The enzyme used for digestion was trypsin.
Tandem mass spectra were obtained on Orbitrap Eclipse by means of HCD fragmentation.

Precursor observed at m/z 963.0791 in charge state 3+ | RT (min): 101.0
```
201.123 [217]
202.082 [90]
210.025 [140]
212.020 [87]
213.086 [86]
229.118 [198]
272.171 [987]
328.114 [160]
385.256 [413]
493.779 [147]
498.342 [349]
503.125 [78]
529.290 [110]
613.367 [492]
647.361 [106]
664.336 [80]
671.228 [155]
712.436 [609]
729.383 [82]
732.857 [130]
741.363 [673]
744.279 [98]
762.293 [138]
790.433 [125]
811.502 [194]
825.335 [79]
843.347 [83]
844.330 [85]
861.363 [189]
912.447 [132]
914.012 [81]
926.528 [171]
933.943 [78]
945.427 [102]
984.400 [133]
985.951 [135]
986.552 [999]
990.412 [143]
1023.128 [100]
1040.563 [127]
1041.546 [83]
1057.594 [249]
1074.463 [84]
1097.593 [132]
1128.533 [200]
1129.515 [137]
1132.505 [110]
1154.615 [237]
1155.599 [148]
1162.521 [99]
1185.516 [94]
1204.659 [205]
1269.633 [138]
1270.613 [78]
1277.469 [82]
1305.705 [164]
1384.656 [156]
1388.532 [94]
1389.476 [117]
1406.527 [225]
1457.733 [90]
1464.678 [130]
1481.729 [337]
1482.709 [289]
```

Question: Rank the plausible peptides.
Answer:
1) NSTSGADEVEDGDEPDDGGNDVVDLLPR (near certain, 99%)

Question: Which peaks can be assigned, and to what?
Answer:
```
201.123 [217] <internal-EV-CO>
202.082 [90] <b2>
210.025 [140] <none>
212.020 [87] <none>
213.086 [86] <internal-PD>
229.118 [198] <internal-EV>
272.171 [987] <y2>
328.114 [160] <internal-PDD>
385.256 [413] <y3>
493.779 [147] <none>
498.342 [349] <y4>
503.125 [78] <none>
529.290 [110] <none>
613.367 [492] <y5>
647.361 [106] <none>
664.336 [80] <none>
671.228 [155] <none>
712.436 [609] <y6>
729.383 [82] <none>
732.857 [130] <y14-NH3²⁺>
741.363 [673] <y14²⁺>
744.279 [98] <b8-H2O>
762.293 [138] <b8>
790.433 [125] <none>
811.502 [194] <y7>
825.335 [79] <none>
843.347 [83] <b9-H2O>
844.330 [85] <b9-NH3>
861.363 [189] <b9>
912.447 [132] <none>
914.012 [81] <none>
926.528 [171] <y8>
933.943 [78] <none>
945.427 [102] <none>
984.400 [133] <none>
985.951 [135] <none>
986.552 [999] <none>
990.412 [143] <b10>
1023.128 [100] <none>
1040.563 [127] <y9>
1041.546 [83] <none>
1057.594 [249] <none>
1074.463 [84] <none>
1097.593 [132] <y10>
1128.533 [200] <none>
1129.515 [137] <none>
1132.505 [110] <none>
1154.615 [237] <y11>
1155.599 [148] <none>
1162.521 [99] <none>
1185.516 [94] <y22²⁺>
1204.659 [205] <none>
1269.633 [138] <y12>
1270.613 [78] <none>
1277.469 [82] <b13>
1305.705 [164] <none>
1384.656 [156] <y13>
1388.532 [94] <none>
1389.476 [117] <b14-NH3>
1406.527 [225] <b14>
1457.733 [90] <none>
1464.678 [130] <y14-NH3>
1481.729 [337] <y14>
1482.709 [289] <none>
```

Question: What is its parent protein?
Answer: Cytoskeleton-associated protein 5 (Ckap5, A0A8C2M2M6), residues 827 to 854 (shared; other genes: 1).

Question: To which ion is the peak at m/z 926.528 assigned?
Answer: m/z 926.528 corresponds to y8, i.e. the last 8 residues (DVVDLLPR), charge 1+.